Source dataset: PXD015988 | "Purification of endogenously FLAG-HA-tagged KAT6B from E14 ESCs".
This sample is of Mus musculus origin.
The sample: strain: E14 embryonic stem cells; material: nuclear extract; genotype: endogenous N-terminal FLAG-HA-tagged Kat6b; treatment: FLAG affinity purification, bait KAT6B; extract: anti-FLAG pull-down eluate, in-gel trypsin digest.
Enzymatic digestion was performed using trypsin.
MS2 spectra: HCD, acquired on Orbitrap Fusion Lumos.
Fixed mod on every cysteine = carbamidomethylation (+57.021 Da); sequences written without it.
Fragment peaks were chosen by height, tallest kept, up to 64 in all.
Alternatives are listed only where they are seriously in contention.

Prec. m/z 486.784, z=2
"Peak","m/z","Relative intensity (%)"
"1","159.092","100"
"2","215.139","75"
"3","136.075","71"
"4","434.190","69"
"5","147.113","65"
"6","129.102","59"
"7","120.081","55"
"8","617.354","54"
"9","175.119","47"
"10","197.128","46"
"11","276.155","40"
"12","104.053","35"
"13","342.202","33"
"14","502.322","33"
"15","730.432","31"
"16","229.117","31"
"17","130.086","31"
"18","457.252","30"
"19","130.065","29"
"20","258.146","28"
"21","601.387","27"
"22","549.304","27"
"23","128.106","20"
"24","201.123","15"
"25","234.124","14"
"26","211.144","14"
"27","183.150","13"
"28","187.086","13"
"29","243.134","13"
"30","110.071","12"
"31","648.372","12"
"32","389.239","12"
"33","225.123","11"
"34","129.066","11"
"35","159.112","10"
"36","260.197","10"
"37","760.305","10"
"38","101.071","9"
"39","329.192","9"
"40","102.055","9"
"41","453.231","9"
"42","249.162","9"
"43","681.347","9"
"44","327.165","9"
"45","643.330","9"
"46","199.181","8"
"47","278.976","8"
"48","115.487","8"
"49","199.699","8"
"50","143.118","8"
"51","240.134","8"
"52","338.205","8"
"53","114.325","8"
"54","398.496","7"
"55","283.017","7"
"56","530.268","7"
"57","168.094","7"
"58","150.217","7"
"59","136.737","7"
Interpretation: ELLDLIEK
Match probability: 0.99
Formula: C44H77N9O15; Matched intensity: 37%; Backbone bonds with an ion: 6 of 7; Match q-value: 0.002; Species: Mus musculus; Neutral mass: 971.553 Da
Ions assigned:
147.11	y1 +K
276.16	y2 +E
389.24	y3 +I
502.32	y4 +L
617.35	y5 +D
730.43	y6 +L
243.13	b2 +EL
129.10	y1-H2O
130.09	y1-NH3
258.15	y2-H2O
225.12	b2-H2O
338.21	b3-H2O
453.23	b4-H2O
102.06	a1
215.14	a2
342.20	LLD internal